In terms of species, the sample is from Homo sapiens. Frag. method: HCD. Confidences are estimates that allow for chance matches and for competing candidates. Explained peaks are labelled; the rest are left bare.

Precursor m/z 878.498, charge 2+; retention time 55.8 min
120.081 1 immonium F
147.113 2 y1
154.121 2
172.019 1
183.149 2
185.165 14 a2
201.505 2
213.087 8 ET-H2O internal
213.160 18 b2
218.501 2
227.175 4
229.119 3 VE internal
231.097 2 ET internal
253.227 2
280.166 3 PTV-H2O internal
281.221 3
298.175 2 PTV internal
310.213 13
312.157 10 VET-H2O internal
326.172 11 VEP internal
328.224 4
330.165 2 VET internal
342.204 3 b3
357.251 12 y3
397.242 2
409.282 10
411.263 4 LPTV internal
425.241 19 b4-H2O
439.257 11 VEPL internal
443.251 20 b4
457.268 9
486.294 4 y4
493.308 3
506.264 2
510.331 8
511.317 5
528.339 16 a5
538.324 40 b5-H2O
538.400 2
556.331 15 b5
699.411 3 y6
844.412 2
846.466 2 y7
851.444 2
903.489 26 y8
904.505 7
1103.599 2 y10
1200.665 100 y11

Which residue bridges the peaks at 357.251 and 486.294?
A residue mass of 129.043, that of glutamate (E), matches the observed gap of 129.043.

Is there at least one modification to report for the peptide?
Negative.

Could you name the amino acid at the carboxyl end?
That is lysine (K).

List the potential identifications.
1. LVETLPTVGFNVEPLK - 0.99

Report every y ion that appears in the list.
y1, y3, y4, y6, y7, y8, y10 and y11.

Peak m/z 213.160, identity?
Identity of m/z 213.160: b2 - the first 2 residues (LV), charge 1+.

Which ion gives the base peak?
Ion: y11. m/z: 1200.665. Corresponds to the last 11 residues (PTVGFNVEPLK), charge 1+.